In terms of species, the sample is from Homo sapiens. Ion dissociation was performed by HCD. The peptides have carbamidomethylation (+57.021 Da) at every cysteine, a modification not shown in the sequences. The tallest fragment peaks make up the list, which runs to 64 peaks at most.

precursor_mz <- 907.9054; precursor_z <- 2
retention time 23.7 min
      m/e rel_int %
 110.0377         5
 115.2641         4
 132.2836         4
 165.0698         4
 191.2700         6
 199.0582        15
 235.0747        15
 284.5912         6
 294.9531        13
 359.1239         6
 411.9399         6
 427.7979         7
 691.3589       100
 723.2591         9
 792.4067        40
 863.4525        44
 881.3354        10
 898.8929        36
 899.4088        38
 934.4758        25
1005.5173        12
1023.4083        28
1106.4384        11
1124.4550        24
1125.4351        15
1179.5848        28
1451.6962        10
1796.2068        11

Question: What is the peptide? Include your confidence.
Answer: M[+15.9949]SESGQSSAAATPSTTGTK (high)

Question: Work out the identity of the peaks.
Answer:
y7: 691.3589
y8: 792.4067
y9: 863.4525
y10: 934.4758
y11: 1005.5173
y13: 1179.5848
y16: 1451.6962
b2: 235.0747
b7: 723.2591
b9: 881.3354
b11: 1023.4083
b12: 1124.4550
b12-H2O: 1106.4384
prec-H2O^2+: 898.8929
prec-NH3^2+: 899.4088